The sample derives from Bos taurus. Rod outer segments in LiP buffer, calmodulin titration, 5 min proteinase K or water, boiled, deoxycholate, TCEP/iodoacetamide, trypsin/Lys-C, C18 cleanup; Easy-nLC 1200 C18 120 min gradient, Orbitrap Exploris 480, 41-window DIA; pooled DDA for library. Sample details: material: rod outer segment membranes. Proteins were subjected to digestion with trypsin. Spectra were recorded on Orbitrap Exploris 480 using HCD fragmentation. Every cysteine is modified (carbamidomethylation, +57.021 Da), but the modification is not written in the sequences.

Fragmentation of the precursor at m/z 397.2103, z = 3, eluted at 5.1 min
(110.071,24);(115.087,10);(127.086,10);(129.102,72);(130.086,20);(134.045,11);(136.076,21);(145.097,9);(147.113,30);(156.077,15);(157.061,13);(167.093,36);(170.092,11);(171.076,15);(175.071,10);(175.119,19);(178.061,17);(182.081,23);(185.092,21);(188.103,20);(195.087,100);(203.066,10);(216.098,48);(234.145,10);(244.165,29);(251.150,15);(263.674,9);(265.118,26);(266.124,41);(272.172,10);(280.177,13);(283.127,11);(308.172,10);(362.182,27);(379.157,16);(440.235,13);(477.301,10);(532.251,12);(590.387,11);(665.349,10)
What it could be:
1. KGPQNPQQHR | 0.90
Modifications: none
Theoretical neutral mass: 1188.6112 Da
Precursor error: -1.8 ppm
Bond coverage: 3 of 9
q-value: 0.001
Protein: Transmembrane protein 94 (TMEM94, A0A3Q1LU14)
Order taken from the database: K1-N5, P6-Q7, Q8-H9
Fragment matches: imm. H (110.071), y1 (175.119), y3 (440.235), y5 (665.349)